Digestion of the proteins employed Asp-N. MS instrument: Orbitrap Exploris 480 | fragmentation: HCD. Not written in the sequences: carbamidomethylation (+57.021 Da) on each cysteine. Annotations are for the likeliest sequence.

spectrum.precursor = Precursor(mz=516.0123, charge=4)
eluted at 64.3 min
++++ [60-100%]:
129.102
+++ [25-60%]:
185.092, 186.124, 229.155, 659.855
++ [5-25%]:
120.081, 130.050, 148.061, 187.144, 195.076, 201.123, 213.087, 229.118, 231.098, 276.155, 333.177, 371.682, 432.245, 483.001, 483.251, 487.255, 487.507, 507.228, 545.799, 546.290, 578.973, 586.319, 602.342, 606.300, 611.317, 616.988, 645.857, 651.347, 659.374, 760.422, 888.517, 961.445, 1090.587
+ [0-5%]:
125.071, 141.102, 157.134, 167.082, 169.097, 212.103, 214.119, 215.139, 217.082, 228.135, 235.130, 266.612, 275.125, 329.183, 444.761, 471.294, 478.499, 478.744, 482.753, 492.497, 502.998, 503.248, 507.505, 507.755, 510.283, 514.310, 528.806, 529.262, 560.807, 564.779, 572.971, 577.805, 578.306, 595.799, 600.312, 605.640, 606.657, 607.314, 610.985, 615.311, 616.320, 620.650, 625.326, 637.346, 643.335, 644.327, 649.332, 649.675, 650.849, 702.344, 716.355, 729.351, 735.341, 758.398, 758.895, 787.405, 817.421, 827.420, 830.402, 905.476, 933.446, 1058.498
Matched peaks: y1-H2O (130.050); y1 (148.061); a2 (185.092); b2-H2O (195.076); b2 (213.087); y2 (276.155); int. TLN (329.183); y3 (333.177); y4 (432.245); y8^2 (444.761); y17^4 (487.255); y17^4+i (487.507); y9^2 (510.283); y5-NH3 (529.262); y5 (546.290); y10^2 (560.807); y15^3 (578.973); y11-H2O^2 (616.320); y16^3 (616.988); y11^2 (625.326); y6 (659.374); y7 (760.422); y8 (888.517)
Top hit: DPNTRVEETMKTLNVGKE, 0.99
Modifications: none; Elemental formula: C85H145N25O32S; Calculated mass: 2060.0208 Da; Precursor error: -0.4 ppm; Explained intensity: 29%; Bonds covered: 14 of 17; Measured neutral mass: 2060.020 Da; Order not fixed by the main ion series: T4-E7